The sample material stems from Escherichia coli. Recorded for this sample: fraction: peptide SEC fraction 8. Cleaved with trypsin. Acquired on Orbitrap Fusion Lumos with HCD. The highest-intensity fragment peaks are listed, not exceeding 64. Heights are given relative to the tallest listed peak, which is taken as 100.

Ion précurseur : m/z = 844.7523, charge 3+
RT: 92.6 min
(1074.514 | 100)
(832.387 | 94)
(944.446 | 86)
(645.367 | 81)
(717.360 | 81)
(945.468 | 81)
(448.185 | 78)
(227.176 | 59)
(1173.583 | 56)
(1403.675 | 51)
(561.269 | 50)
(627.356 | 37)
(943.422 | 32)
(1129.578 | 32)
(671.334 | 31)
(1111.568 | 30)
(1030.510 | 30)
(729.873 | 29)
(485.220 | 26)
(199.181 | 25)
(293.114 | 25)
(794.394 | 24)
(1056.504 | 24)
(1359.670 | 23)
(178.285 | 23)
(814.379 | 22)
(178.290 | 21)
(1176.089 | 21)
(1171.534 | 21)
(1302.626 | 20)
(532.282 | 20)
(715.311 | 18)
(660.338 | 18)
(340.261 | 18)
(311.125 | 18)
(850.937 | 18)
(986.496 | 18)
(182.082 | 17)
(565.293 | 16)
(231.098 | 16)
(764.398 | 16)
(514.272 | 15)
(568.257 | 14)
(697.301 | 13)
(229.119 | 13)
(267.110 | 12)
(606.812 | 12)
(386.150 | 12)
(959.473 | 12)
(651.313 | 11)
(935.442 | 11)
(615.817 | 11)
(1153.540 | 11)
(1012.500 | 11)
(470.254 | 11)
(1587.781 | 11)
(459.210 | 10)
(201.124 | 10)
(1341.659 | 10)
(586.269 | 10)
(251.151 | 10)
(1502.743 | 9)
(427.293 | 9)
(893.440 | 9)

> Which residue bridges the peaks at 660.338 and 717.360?
Observed 57.022, residue mass 57.021, matched to glycine (G).

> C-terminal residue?
Tyrosine (Y)

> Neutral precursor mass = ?
Result 2531.235 Da; calc: (m/z − 1.00728) × 3.

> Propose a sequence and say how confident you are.
ILLSSMPGC(cam)AVTEVEIDGVLHEY, 99%

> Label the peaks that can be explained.
mz,ion
182.082,y1
199.181,a2
201.124,internal-LS
227.176,b2
229.119,internal-EV
231.098,internal-TE
251.151,internal-LH
267.110,internal-HE
293.114,y2-H2O
311.125,y2
340.261,b3
386.150,internal-PGC(cam)A
427.293,b4
448.185,y3
459.210,internal-TEVE
485.220,internal-PGC(cam)AV
561.269,y4
586.269,internal-PGC(cam)AVT
627.356,b6-H2O
645.367,b6
660.338,y5
717.360,y6
814.379,y7-H2O
832.387,y7
935.442,y17-H2O++
944.446,y17++
945.468,y8
959.473,b9
1012.500,b10-H2O
1030.510,b10
1056.504,y9-H2O
1074.514,y9
1111.568,b21++
1129.578,b11
1153.540,y21++
1173.583,y10
1176.089,b22++
1302.626,y11
1341.659,b13-H2O
1359.670,b13
1403.675,y12
1502.743,y13
1587.781,b15

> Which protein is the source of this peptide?
DNA-directed RNA polymerase subunit alpha (rpoA, P0A7Z6), residues 46 to 68.

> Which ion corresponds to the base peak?
The signal at m/z 1074.514 is annotated y9: the last 9 residues (EIDGVLHEY), charge 1+.

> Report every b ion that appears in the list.
b2, b3, b4, b6, b9, b10, b11, b13, b15, b21 and b22.

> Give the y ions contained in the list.
y1, y2, y3, y4, y5, y6, y7, y8, y9, y10, y11, y12, y13, y17 and y21.